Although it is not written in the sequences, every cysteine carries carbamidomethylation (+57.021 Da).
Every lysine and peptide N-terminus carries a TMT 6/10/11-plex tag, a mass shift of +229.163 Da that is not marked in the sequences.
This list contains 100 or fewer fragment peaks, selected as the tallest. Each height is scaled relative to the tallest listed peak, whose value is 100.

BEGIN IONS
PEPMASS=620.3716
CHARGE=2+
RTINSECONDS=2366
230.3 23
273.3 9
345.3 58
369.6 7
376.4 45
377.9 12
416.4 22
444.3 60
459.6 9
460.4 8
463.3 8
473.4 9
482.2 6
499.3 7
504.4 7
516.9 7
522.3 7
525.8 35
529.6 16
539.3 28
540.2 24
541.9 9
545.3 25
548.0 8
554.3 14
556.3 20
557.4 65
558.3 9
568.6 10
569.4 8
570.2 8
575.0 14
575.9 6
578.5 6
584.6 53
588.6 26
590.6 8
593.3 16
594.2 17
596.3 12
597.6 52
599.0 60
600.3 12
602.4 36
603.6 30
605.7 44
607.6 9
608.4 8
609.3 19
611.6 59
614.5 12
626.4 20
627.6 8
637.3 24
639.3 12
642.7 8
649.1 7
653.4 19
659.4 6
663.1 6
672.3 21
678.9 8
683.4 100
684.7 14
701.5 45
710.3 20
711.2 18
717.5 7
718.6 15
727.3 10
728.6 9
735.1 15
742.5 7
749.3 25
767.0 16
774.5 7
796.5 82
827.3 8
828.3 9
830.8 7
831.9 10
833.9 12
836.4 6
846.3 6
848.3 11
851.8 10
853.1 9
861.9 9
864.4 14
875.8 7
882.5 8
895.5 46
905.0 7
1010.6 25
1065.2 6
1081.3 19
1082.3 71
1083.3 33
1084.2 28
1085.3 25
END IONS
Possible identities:
* DVIGSYK | 98%
Elemental formula: C51[13C]8H96N10[15N]2O16; Calculated monoisotopic mass: 1238.7276 Da; Mass error: +0.8 ppm; Intensity explained: 35%; Cleavages seen: 6 of 6; From protein: Necdin (NDN, Q99608); Precursor neutral mass: 1238.729 Da
Annotation: 376.4 [y1]; 626.4 [y3]; 683.4 [y4]; 796.5 [y5]; 895.5 [y6]; 345.3 [b1]; 444.3 [b2]; 557.4 [b3]; 614.5 [b4]; 701.5 [b5]; 864.4 [b6]; 522.3 [y2-17]; 596.3 [b4-18]; 416.4 [a2]; 539.3 [y2 or b3-18]; 611.6 [p-18^2]; 558.3 [b3 iso1]; 627.6 [y3 iso1]

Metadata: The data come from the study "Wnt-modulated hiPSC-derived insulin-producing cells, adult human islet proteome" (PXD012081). organism=Homo sapiens. Experimental condition: run type: fraction series; material: hiPSC-derived pancreatic endocrine cells and adult pancreatic islets (mixed in TMT pool); extract: basic pH reversed-phase peptide fraction. Digestion of the proteins employed trypsin. How were the spectra acquired? On Orbitrap Fusion, using CID. MS2 resolution: low (0.5 m/z tolerance).